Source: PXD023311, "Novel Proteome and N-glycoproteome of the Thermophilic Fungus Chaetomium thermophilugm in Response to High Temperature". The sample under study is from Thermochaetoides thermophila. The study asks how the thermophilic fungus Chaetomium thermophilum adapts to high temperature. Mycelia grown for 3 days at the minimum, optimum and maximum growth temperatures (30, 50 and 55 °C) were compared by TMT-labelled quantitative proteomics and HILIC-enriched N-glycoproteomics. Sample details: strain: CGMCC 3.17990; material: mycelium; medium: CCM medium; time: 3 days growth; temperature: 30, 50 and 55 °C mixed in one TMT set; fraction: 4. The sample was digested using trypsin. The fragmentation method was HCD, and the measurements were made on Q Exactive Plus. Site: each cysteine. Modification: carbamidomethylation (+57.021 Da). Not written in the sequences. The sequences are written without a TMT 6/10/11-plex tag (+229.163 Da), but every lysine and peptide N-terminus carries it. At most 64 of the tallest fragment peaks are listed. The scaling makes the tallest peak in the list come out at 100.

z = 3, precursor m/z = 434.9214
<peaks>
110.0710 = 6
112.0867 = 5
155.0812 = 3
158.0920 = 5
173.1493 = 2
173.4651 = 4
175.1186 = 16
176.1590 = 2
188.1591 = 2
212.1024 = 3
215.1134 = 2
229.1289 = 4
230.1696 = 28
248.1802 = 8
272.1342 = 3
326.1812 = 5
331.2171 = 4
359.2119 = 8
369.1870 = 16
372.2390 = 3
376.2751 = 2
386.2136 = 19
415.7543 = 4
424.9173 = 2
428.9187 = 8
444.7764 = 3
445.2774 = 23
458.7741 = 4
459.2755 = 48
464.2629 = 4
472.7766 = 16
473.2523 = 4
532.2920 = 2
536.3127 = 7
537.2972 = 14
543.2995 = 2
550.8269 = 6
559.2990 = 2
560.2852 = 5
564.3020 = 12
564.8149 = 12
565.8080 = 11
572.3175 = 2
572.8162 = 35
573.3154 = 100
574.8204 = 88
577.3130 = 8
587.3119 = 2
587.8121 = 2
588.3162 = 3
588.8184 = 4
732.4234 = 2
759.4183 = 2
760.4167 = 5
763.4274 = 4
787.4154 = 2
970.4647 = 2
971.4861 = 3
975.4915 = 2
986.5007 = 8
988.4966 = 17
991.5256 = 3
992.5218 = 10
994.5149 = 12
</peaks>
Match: ENSKPGGR
Confidence in the match: near certain
Mods: only the fixed ones; Elemental formula: C49[13C]8H97N15[15N]2O17; Precursor mass error: -2.6 ppm; Share of listed intensity explained: 32%; Backbone bonds with an ion: 6 of 7; From protein: Uncharacterized protein (CTHT_0054070, G0SBM1); Location: 523-530; Residues whose order the peaks leave open: P5-G6
Assigned peaks:
m/z 175.1186: y1
m/z 386.2136: y4
m/z 372.2390: y5++
m/z 415.7543: y6++
m/z 472.7766: y7++
m/z 359.2119: b1
m/z 473.2523: b2
m/z 560.2852: b3
m/z 459.2755: b4++
m/z 536.3127: b6++
m/z 158.0920: y1-NH3
m/z 215.1134: y2-NH3
m/z 272.1342: y3-NH3
m/z 369.1870: y4-NH3
m/z 464.2629: y7-NH3++
m/z 331.2171: a1
m/z 532.2920: a3
m/z 428.9187: parent-H2O+++
m/z 212.1024: internal-PGG
m/z 112.0867: imm(R-NH3)
m/z 230.1696: intact tag